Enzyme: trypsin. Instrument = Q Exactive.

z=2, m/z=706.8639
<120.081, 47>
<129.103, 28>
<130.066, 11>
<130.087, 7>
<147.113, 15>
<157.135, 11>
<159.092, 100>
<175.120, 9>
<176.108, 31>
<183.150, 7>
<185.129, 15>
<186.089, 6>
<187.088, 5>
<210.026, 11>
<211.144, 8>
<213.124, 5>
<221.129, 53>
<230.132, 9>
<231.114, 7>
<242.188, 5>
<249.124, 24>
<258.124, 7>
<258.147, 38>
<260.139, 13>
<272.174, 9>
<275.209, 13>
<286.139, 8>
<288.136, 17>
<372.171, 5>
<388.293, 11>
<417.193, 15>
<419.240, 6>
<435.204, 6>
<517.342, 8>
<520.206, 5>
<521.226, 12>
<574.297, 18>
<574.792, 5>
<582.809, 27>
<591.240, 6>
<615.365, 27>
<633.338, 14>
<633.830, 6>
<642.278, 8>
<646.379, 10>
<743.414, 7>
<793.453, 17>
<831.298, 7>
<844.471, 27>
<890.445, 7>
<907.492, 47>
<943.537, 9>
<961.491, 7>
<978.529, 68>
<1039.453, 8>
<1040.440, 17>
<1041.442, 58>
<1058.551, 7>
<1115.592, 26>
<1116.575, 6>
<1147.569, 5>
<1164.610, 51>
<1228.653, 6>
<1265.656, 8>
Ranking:
#1 FTWANFEELKK - 0.99
Modified residues: none
Calculated monoisotopic mass: 1411.7136 Da
Precursor error: -0.3 ppm
Cleavages seen: 9 of 10
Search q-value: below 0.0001
Residues the ladder does not order: none
Labelled peaks: 147.113 = y_1 +K; 275.209 = y_2 +K; 388.293 = y_3 +L; 646.379 = y_5 +EE; 793.453 = y_6 +F; 907.492 = y_7 +N; 978.529 = y_8 +A; 1164.610 = y_9 +W; 582.809 = y_9++; 1265.656 = y_10 +T; 633.338 = y_10++; 249.124 = b_2 +FT; 435.204 = b_3 +W; 129.103 = y_1-H2O; 130.087 = y_1-NH3; 574.297 = y_9-NH3++; 231.114 = b_2-H2O; 417.193 = b_3-H2O; 221.129 = a_2; 186.089 = AN internal; 230.132 = WA-CO internal; 242.188 = LK internal; 258.124 = WA internal; 260.139 = TW-CO internal; 288.136 = TW internal; 372.171 = WAN internal; 520.206 = NFEE internal; 120.081 = imm F; 159.092 = imm W